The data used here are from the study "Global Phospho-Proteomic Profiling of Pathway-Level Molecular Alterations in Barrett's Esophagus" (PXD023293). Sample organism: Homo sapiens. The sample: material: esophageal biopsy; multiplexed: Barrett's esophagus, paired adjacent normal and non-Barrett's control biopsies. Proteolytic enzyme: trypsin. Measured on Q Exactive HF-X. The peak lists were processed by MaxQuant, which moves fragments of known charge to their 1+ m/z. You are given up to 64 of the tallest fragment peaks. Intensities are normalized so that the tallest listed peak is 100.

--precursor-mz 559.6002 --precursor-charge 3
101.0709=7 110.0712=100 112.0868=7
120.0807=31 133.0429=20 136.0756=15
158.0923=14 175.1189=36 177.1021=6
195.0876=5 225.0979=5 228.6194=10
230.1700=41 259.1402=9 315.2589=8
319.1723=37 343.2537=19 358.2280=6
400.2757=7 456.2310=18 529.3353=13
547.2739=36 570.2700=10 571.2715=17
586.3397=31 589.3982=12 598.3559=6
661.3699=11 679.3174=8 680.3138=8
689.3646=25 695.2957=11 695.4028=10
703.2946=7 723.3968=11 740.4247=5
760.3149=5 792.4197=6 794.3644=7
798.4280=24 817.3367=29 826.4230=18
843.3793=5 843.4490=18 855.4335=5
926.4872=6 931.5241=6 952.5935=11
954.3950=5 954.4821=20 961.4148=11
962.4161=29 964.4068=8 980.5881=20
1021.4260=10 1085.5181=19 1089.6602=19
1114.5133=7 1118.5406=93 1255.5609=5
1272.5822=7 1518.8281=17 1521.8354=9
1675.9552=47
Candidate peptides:
* (tmt)-IGQ(deam)GHC(cam)VSGMGMGR [0.98]
Modifications: a TMT 6/10/11-plex tag on the N-terminus, deamidation on Q3 and carbamidomethylation on C6; Error: -0.5 ppm; Matched intensity: 30%; Protein match: Fibrillin-1 (FBN1, P35555); Observed mass: 1675.779 Da
Peak assignments:
- y1, 175.1189
- y7, 695.2957
- y8, 794.3644
- y9, 954.3950
- b1, 343.2537
- b2, 400.2757
- b4, 586.3397
- b5, 723.3968
- y1-NH3, 158.0923
- a1, 315.2589
- a5, 695.4028
- imm H, 110.0712
- imm R-NH3, 112.0868
- imm C(cam), 133.0429
- whole tag, 230.1700